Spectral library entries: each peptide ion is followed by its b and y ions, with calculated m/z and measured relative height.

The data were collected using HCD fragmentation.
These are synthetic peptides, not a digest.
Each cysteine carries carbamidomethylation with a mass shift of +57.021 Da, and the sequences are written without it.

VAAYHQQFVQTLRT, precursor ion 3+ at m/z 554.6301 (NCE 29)
[120.066,5] y1
[171.113,37] b2
[242.150,5] b3
[276.167,7] y2
[309.682,1] y5^2
[359.216,2] y6^2
[389.251,10] y3
[399.698,7] b7^2
[473.233,9] b8^2
[490.298,37] y4
[542.272,3] b5
[618.357,86] y5
[629.339,41] y10^2
[670.331,4] b6
[710.870,15] y11^2
[717.425,30] y6
[746.389,80] y12^2
[781.907,100] y13^2
[798.389,18] b7
[864.494,15] y7
[945.458,24] b8
[992.552,16] y8
[1044.526,5] b9
[1120.611,21] y9
[1257.670,3] y10

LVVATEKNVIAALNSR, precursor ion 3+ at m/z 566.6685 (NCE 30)
[175.119,2] y1
[213.160,1] b2
[262.151,2] y2
[316.180,1] y6^2
[372.722,3] y7^2
[376.194,11] y3
[428.250,6] b8^2
[477.785,6] b9^2
[489.278,20] y4
[534.327,1] b10^2
[560.315,42] y5
[631.352,100] y6
[741.451,9] b7
[744.436,41] y7
[843.505,2] y8
[855.493,38] b8
[954.562,35] b9
[957.548,2] y9
[1067.646,2] b10

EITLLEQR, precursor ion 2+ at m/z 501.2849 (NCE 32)
[175.119,11] y1
[243.134,16] b2
[273.156,1] y4^2
[303.178,37] y2
[329.698,2] y5^2
[344.182,6] b3
[432.220,51] y3
[457.266,2] b4
[545.304,100] y4
[658.388,39] y5
[759.436,93] y6

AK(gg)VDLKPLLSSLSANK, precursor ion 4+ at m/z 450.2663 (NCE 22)
[147.113,4] y1
[210.116,8] y4^2
[261.156,7] y2
[266.658,13] y5^2
[310.174,3] y6^2
[314.182,9] b2
[332.193,13] y3
[353.690,8] y7^2
[413.251,6] b3
[419.225,100] y4
[490.300,33] b8^2
[528.278,10] b4
[532.309,23] y5
[546.842,28] b9^2
[590.358,12] b10^2
[619.341,19] y6
[633.874,30] b11^2
[641.362,12] b5
[690.417,4] b12^2
[693.404,3] y13^2
[706.373,12] y7
[769.457,4] b6
[979.594,2] b8

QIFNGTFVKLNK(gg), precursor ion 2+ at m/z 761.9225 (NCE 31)
[242.150,91] b2
[261.156,89] y1
[375.199,63] y2
[389.218,26] b3
[488.283,36] y3
[503.261,16] b4
[616.378,100] y4
[715.446,56] y5
[862.515,45] y6
[963.562,23] y7
[1020.584,66] y8
[1134.627,55] y9
[1281.695,73] y10

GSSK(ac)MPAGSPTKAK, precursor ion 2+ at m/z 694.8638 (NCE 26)
[147.113,1] y1
[218.150,2] y2
[402.198,9] b4
[428.748,1] y9^2
[494.268,2] y10^2
[533.239,15] b5
[544.345,6] y5
[579.321,6] y11^2
[622.837,9] y12^2
[688.399,4] y7
[759.436,2] y8
[856.489,100] y9
[987.529,22] y10
[1242.615,2] b13

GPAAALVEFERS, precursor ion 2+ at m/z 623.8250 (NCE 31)
[155.081,4] b2
[226.119,43] b3
[262.151,10] y2
[297.156,36] b4
[368.193,53] b5
[391.194,8] y3
[481.277,27] b6
[538.262,26] y4
[571.304,1] b11^2
[580.345,6] b7
[667.305,62] y5
[709.388,2] b8
[766.373,100] y6
[879.457,94] y7
[950.494,68] y8
[1021.531,22] y9

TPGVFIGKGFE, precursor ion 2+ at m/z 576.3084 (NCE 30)
[148.060,25] y1
[199.108,45] b2
[256.129,66] b3
[295.129,12] y2
[352.150,5] y3
[355.198,42] b4
[399.213,4] y7^2
[480.245,20] y4
[502.266,12] b5
[502.782,4] b10^2
[525.785,100] y10^2
[537.267,86] y5
[615.350,6] b6
[650.351,58] y6
[672.372,4] b7
[797.419,97] y7
[800.466,4] b8
[857.488,4] b9
[896.488,12] y8
[953.509,91] y9
[1004.556,3] b10
[1050.562,4] y10

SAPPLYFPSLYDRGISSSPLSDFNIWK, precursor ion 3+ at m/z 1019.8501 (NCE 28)
[147.113,25] y1
[256.129,17] b3
[333.192,100] y2
[446.276,8] y3
[560.319,8] y4
[629.329,17] b6
[707.388,42] y5
[776.398,17] b7
[853.947,25] y15^2
[909.446,17] y7
[911.460,25] y16^2
[992.992,17] y17^2
[1049.534,17] y18^2
[1119.583,25] y9
[1141.576,83] y20^2
[1206.615,17] y10
[1215.110,33] y21^2
[1401.710,17] y24^2

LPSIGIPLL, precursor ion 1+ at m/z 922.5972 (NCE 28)
[211.144,27] b2
[245.186,4] y2
[298.176,20] b3
[342.239,76] y3
[411.260,8] b4
[455.323,8] y4
[468.282,100] b5
[512.344,1] y5
[581.366,97] b6
[625.428,2] y6
[678.419,5] b7
[791.503,5] b8
[809.513,4] y8

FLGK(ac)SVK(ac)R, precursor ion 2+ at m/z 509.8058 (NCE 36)
[175.119,10] y1
[261.160,9] b2
[318.181,1] b3
[345.224,5] y2
[351.219,3] y5^2
[436.272,2] y7^2
[444.293,8] y3
[531.325,46] y4
[701.430,10] y5
[758.452,100] y6
[871.536,8] y7

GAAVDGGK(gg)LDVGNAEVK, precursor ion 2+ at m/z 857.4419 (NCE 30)
[129.066,17] b2
[147.113,23] y1
[200.103,100] b3
[246.181,35] y2
[299.171,21] b4
[375.224,12] y3
[414.198,9] b5
[446.261,13] y4
[471.220,6] b6
[560.304,12] y5
[593.825,10] y10^2
[617.325,78] y6
[622.336,10] y11^2
[650.846,18] y12^2
[670.334,4] b14^2
[708.360,33] y13^2
[716.394,57] y7
[757.894,31] y14^2
[770.379,24] b8
[793.413,20] y15^2
[828.931,11] y16^2
[831.421,84] y8
[883.463,11] b9
[944.505,95] y9
[998.490,16] b10
[1097.559,14] b11
[1154.580,8] b12
[1186.643,19] y10
[1243.664,28] y11
[1300.686,64] y12
[1339.660,3] b14
[1415.713,77] y13
[1468.703,5] b15
[1514.781,5] y14